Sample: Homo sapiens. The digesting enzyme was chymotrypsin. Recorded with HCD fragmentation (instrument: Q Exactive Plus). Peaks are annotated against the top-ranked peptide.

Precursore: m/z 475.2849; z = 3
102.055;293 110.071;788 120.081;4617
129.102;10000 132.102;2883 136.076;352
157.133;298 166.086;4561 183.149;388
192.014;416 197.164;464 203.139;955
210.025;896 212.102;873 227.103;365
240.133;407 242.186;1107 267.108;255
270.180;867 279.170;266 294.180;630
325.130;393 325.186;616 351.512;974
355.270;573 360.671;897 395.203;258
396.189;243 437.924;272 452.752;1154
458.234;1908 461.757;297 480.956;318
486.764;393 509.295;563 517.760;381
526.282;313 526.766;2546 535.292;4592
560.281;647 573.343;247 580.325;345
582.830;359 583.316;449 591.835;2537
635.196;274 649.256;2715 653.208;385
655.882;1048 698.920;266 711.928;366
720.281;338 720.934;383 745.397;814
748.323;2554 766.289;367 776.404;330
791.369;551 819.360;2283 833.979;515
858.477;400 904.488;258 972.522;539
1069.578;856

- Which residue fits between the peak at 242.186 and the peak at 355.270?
  Observed 113.084, residue mass 113.084, matched to leucine or isoleucine (L/I).

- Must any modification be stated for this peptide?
  No modifications to list.

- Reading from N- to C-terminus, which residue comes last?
  The residue is phenylalanine (F).

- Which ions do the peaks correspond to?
  166.086 y1; 294.180 y2; 560.281 y4; 745.397 y6; 858.477 y7; 972.522 y8; 486.764 y8++; 1069.578 y9; 535.292 y9++; 591.835 y10++; 655.882 y11++; 242.186 b2; 355.270 b3; 526.282 y9-H2O++; 582.830 y10-H2O++; 583.316 y10-NH3++; 325.186 int LPN; 395.203 int KHE; 102.055 imm. E; 110.071 imm. H; 120.081 imm. F

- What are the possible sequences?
  IKLPNLGKHEKF, probability 99%

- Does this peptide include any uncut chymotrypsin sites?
  The chain stayed uncut after L6, which makes 1.